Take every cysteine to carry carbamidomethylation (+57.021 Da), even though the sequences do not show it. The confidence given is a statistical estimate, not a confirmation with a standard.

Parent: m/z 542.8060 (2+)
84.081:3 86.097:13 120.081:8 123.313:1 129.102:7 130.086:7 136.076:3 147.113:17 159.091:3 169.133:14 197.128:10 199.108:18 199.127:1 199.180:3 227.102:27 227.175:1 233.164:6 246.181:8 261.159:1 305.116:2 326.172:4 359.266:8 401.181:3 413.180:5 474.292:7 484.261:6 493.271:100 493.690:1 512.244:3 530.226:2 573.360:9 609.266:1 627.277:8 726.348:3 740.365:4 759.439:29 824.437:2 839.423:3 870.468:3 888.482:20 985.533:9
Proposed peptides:
- VPEWVDIVK [0.99]
Modified residues: none
Calculated mass: 1083.5964 Da
Backbone bonds with an ion: 8 of 8
Protein match: Ribosomal protein S19 (PSYICH_LOCUS6471, A0A9P0CVB8)
Position in protein: 30-38
Species: Psylliodes chrysocephalus
Residues the ladder does not order: none
Fragment ions: 147.11: y1, 246.18: y2, 359.27: y3, 474.29: y4, 573.36: y5, 759.44: y6, 888.48: y7, 985.53: y8, 493.27: y8(2+), 197.13: b2, 326.17: b3, 512.24: b4, 726.35: b6, 839.42: b7, 129.10: y1-18, 130.09: y1-17, 870.47: y7-18, 484.26: y8-18(2+), 169.13: a2, 199.11: internal PE-28, 227.10: internal PE, 401.18: internal WVD, 413.18: internal PEW, 530.23: internal EWVD, 627.28: internal PEWVD, 740.37: internal PEWVDI, 84.08: imm(K-17), 86.10: imm(L/I), 159.09: imm(W)

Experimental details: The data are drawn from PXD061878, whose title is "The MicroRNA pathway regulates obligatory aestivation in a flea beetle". Taxon: Psylliodes chrysocephalus. Experimental condition: material: whole body, adult females (pool of 4). Protein cleavage by trypsin. The peptide ions were fragmented by HCD; the mass spectrometer was Q Exactive.